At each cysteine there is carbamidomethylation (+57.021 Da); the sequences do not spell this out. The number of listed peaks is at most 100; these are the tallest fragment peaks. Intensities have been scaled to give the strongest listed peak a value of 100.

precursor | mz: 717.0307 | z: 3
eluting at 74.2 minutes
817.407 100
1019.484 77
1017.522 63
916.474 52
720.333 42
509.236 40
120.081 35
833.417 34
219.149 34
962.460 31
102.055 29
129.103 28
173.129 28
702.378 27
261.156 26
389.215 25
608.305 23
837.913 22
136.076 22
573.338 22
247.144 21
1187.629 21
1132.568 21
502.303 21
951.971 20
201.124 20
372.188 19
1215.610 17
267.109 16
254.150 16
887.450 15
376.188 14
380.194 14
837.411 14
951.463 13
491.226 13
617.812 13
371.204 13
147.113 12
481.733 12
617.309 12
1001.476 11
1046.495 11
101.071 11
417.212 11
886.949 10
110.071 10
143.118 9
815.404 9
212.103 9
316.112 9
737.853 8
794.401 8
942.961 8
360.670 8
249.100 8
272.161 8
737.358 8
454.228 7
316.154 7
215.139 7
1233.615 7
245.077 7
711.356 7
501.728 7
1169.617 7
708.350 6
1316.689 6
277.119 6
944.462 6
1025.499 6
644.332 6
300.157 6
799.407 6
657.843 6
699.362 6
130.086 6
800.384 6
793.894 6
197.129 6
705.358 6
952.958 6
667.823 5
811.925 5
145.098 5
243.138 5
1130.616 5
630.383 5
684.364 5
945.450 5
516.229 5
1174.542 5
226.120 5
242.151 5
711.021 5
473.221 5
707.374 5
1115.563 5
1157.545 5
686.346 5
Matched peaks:
147.113	y1 +K
261.156	y2 +N
389.215	y3 +Q
502.303	y4 +I
573.338	y5 +A
702.378	y6 +E
817.407	y7 +D
916.474	y8 +V
1017.522	y9 +T
1130.616	y10 +L
1187.629	y11 +G
267.109	b2 +EH
380.194	b3 +L
509.236	b4 +E
720.333	b6 +PN
360.670	b6 2+
833.417	b7 +L
417.212	b7 2+
962.460	b8 +E
481.733	b8 2+
1019.484	b9 +G
1132.568	b10 +L
1233.615	b11 +T
617.309	b11 2+
129.103	y1-H2O
130.086	y1-NH3
371.204	y3-H2O
372.188	y3-NH3
243.138	y4-NH3 2+
684.364	y6-H2O
800.384	y7-NH3
1169.617	y11-H2O
811.925	y15-H2O 2+
249.100	b2-H2O
491.226	b4-H2O
815.404	b7-H2O
473.221	b8-NH3 2+
1001.476	b9-H2O
501.728	b9-NH3 2+
1215.610	b11-H2O
608.305	b11-H2O 2+
657.843	b12-H2O 2+
102.055	a1
711.356	parent-NH3 3+
173.129	int. TV-CO
197.129	int. LT-H2O
201.124	int. TV
212.103	int. PN
215.139	int. LT
242.151	int. IQ
245.077	int. DE
254.150	int. GLT-H2O
272.161	int. GLT
300.157	int. LEG
316.112	int. DEA
454.228	int. LEPN
101.071	imm. Q
110.071	imm. H
617.812	b11 2+ iso1
Rank 1: EHLEPNLEGLTVDEAIQNK - 99%
Matched intensity: 73%
Cleavages seen: 16 of 18
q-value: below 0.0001
Measured neutral mass: 2148.070 Da

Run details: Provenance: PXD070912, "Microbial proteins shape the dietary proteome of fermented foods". Conditions of this sample: material: tempeh; extract: SDS lysate, S-Trap tryptic peptides. The proteins underwent trypsin digestion. Acquisition: HCD on Orbitrap Exploris 480.